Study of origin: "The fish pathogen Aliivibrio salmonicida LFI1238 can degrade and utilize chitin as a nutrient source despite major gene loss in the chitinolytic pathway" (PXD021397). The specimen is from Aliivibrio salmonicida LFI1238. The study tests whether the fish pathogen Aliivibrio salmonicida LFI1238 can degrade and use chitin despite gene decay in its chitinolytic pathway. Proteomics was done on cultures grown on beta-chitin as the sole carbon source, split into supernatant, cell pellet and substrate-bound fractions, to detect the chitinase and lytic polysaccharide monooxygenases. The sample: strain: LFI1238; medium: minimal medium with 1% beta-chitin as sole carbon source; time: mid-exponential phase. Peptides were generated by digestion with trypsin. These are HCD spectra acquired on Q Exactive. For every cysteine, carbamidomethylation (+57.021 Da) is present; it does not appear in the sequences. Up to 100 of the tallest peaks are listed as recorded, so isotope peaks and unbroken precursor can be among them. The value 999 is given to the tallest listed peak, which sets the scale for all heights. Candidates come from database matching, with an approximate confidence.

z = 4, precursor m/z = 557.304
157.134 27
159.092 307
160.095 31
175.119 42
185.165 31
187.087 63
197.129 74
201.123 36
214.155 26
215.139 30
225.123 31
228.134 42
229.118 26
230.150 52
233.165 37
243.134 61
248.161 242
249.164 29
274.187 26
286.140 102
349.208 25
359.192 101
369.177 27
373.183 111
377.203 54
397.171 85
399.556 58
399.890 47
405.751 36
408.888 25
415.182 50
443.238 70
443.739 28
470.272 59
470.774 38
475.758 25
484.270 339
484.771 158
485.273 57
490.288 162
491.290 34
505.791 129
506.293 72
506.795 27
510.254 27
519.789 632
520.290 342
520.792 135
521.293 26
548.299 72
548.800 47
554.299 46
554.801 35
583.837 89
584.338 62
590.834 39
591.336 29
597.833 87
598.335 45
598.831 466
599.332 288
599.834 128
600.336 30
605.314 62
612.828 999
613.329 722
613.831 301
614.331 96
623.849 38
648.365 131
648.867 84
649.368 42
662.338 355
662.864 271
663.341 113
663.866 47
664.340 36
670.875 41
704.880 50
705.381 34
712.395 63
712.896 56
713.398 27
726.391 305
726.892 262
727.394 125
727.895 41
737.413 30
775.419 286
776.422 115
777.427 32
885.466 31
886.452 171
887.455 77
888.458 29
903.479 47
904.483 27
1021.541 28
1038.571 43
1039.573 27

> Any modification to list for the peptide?
No.

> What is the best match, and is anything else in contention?
RTDRPVIEAWVQIGDLETK
Certainty: 0.99

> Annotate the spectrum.
* 612.828 = b10(2+)
* 613.329 = b10(2+) M+1
* 519.789 = b9(2+)
* 662.338 = y6
* 520.290 = b9(2+) M+1
* 484.270 = b8(2+)
* 159.092 = imm W
* 726.391 = b12(2+)
* 613.831 = b10(2+) M+2
* 775.419 = y7
* 726.892 = b12(2+) M+1
* 248.161 = y2
* 886.452 = y8-NH3
* 490.288 = y4
* 484.771 = b8(2+) M+1
* 520.792 = b9(2+) M+2
* 727.394 = b12(2+) M+2
* 776.422 = y7 M+1
* 663.341 = y6 M+1
* 373.183 = b3
* 286.140 = internal IGD
* 359.192 = y3-H2O
* 614.331 = b10(2+) M+3
* 887.455 = y8-NH3 M+1
* 197.129 = internal PV
* 443.238 = y8-H2O(2+)
* 605.314 = y5
* 243.134 = internal IE
* 485.273 = b8(2+) M+2
* 377.203 = y3
* 230.150 = y2-H2O
* 415.182 = internal GDLE
* 903.479 = y8
* 1038.571 = b9
* 228.134 = internal VQ
* 727.895 = b12(2+) M+3
* 201.123 = internal DL-CO
* 664.340 = y6 M+2
* 491.290 = y4 M+1
* 777.427 = y7 M+2
* 225.123 = internal IE-H2O
* 160.095 = imm W M+1
* 885.466 = y8-H2O
* 215.139 = internal IE-CO
* 249.164 = y2 M+1
* 888.458 = y8-NH3 M+2
* 1021.541 = b9-NH3
* 443.739 = y8-H2O(2+) M+1
* 1039.573 = b9 M+1
* 904.483 = y8 M+1
* 229.118 = internal DL
* 521.293 = b9(2+) M+3
* 408.888 = b10(3+)
* 475.758 = b8-NH3(2+)

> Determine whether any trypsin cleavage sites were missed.
Missed after R1; count 1.

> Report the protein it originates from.
Lipoprotein (VSAL_II0788, B6ES57), residues 161 to 179.

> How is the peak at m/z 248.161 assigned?
m/z 248.161 represents y2, namely the last 2 residues (TK), charge 1+.